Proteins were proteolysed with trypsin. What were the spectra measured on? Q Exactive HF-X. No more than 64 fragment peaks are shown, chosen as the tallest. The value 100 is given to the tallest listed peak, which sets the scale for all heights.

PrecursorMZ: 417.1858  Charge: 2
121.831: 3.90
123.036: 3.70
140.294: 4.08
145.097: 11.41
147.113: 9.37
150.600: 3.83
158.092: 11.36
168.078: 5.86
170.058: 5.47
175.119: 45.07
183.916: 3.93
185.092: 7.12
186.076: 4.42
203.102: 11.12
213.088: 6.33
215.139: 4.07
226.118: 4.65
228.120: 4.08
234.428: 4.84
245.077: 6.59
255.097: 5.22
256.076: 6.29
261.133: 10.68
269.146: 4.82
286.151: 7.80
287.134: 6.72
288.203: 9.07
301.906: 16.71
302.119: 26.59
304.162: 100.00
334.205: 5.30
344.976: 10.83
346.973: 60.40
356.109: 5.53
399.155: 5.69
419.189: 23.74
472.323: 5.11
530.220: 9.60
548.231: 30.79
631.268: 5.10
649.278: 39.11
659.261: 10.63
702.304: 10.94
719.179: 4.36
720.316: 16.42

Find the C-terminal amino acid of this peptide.
R (arginine).

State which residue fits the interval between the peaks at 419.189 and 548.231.
The match is glutamate (E): gap 129.042, residue mass 129.043.

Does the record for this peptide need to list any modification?
Modified: yes (acetylation on the N-terminus).

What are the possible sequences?
[Acetyl]-AATEDER, confident

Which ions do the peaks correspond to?
304.162 (y(2)), 175.119 (y(1)), 649.278 (y(5)), 548.231 (y(4)), 419.189 (y(3)), 720.316 (y(6)), 158.092 (y(1)-NH3), 702.304 (y(6)-H2O), 530.220 (y(4)-H2O), 286.151 (y(2)-H2O), 185.092 (b(2)), 287.134 (y(2)-NH3), 245.077 (internal-ED), 631.268 (y(5)-H2O)

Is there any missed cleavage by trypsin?
No, none.

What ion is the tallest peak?
Ion y(2) is the peak at m/z 304.162: the last 2 residues (ER), charge 1+.

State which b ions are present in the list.
b2.

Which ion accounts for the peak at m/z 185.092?
Ion: b(2). m/z: 185.092. Corresponds to the first 2 residues (AA), charge 1+.